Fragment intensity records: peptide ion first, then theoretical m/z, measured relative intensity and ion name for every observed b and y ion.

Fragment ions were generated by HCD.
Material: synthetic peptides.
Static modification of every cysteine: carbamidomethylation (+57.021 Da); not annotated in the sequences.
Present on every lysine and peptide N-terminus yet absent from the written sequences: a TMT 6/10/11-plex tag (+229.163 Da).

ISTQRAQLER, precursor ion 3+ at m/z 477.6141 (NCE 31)
175.119	53	y1
304.162	4	y2
308.674	1	y5(2+)
343.254	12	b1
408.250	18	b5(2+)
417.246	16	y3
430.286	14	b2
443.769	3	b6(2+)
450.754	3	y7(2+)
501.278	1	y8(2+)
507.798	33	b7(2+)
531.334	22	b3
544.794	21	y9(2+)
545.304	26	y4
564.340	29	b8(2+)
616.341	47	y5
628.862	100	b9(2+)
659.393	10	b4

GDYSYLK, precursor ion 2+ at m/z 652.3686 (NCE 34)
287.192	15	b1
376.276	71	y1
402.219	100	b2
489.360	28	y2
565.282	23	b3
739.455	24	y4
815.377	33	b5
902.518	42	y5
928.461	31	b6
1017.545	9	y6

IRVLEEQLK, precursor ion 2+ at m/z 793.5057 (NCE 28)
343.254	21	b1
376.276	100	y1
485.300	8	b6(2+)
489.360	35	y2
499.355	33	b2
549.329	9	b7(2+)
617.418	40	y3
622.382	8	y8(2+)
711.508	10	b4
746.461	34	y4
840.550	42	b5
875.504	14	y5
969.593	41	b6
988.588	19	y6
1087.656	35	y7
1097.652	24	b7
1210.736	27	b8

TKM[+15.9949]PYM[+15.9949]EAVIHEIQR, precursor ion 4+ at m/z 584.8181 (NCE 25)
175.119	25	y1
303.178	6	y2
341.685	100	y5(2+)
344.742	8	b2(2+)
398.227	31	y6(2+)
416.262	30	y3
418.259	41	b3(2+)
447.761	6	y7(2+)
466.786	2	b4(2+)
483.280	12	y8(2+)
545.304	69	y4
548.317	47	b5(2+)

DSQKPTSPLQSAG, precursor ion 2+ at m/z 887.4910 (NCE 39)
147.076	11	y2
234.108	4	y3
345.197	56	b1
362.167	6	y4
432.229	21	b2
558.327	51	b6(2+)
560.288	38	b3
572.304	9	y6
601.843	100	b7(2+)
650.369	19	b8(2+)
706.911	58	b9(2+)
770.940	39	b10(2+)
814.456	11	b11(2+)
849.975	3	b12(2+)
857.436	6	y9
917.546	39	b4
1014.598	4	b5
1115.646	7	b6
1202.678	10	b7
1412.815	4	b9
1429.785	3	y12

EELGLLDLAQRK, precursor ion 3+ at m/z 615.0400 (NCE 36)
266.692	1	y2(2+)
330.721	1	y3(2+)
359.213	7	b1
366.240	3	y4(2+)
376.276	12	y1
422.782	100	y5(2+)
480.295	2	y6(2+)
488.255	11	b2
536.837	1	y7(2+)
601.339	7	b3
621.890	7	y9(2+)
658.361	17	b4
678.432	10	y10(2+)
731.473	2	y4
734.422	4	b11(2+)
742.954	11	y11(2+)
771.445	20	b5
884.529	6	b6
959.584	3	y6
999.556	52	b7
1072.668	3	y7
1112.640	3	b8
1183.677	2	b9
1242.773	3	y9
1311.736	1	b10

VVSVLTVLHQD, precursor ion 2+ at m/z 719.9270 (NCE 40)
134.045	6	y1
262.103	20	y2
329.239	42	b1
399.162	52	y3
428.307	40	b2
512.246	7	y4
515.339	62	b3
614.407	92	b4
727.492	97	b5
828.539	100	b6
927.608	28	b7
1040.692	19	b8

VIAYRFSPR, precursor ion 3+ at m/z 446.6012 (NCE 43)
175.119	66	y1
272.172	25	y2
329.239	100	b1
359.204	29	y3
413.222	3	y6(2+)
416.766	31	b5(2+)
442.323	86	b2
448.741	6	y7(2+)
490.300	4	b6(2+)
505.283	20	y8(2+)
506.272	54	y4
513.360	70	b3
533.816	12	b7(2+)
676.423	9	b4

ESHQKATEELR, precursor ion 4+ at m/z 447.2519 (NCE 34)
175.119	43	y1
288.203	43	y2
292.156	31	b3(2+)
356.185	54	b4(2+)
356.878	74	b5(3+)
359.213	14	b1
380.557	20	b6(3+)
417.246	11	y3
446.245	40	b2
447.588	80	y9(3+)
457.254	11	b8(3+)
476.598	11	y10(3+)
500.268	17	b9(3+)
534.814	9	b5(2+)
538.319	100	y7(2+)
546.288	26	y4
583.304	54	b3
602.348	69	y8(2+)
647.336	34	y5
718.373	46	y6

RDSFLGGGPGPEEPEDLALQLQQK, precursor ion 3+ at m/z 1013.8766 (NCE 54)
193.639	5	b1(2+)
251.153	21	b2(2+)
294.669	17	b3(2+)
368.203	12	b4(2+)
376.276	100	y1
386.271	68	b1
424.745	12	b5(2+)
453.256	15	b6(2+)
481.766	32	b7(2+)
501.298	32	b2
504.334	40	y2
510.277	41	b8(2+)
558.804	10	b9(2+)
587.314	15	b10(2+)
588.330	21	b3
632.393	13	y3
700.362	28	b12(2+)
735.399	21	b4
745.477	8	y4
848.483	12	b5
905.504	12	b6
962.526	22	b7
1019.547	35	b8
1116.600	8	b9
1173.621	12	b10

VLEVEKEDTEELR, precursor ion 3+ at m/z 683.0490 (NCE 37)
175.119	100	y1
288.203	59	y2
329.239	65	b1
417.246	29	y3
442.323	24	b2
571.365	47	b3
578.871	18	b6(2+)
624.835	24	y8(2+)
643.392	18	b7(2+)
647.336	88	y5
670.434	24	b4
689.357	6	y9(2+)
700.906	94	b8(2+)
738.891	29	y10(2+)
751.429	18	b9(2+)
762.363	18	y6
799.476	18	b5
803.412	18	y11(2+)
815.951	47	b10(2+)
859.954	53	y12(2+)
880.472	71	b11(2+)
891.405	12	y7
937.014	35	b12(2+)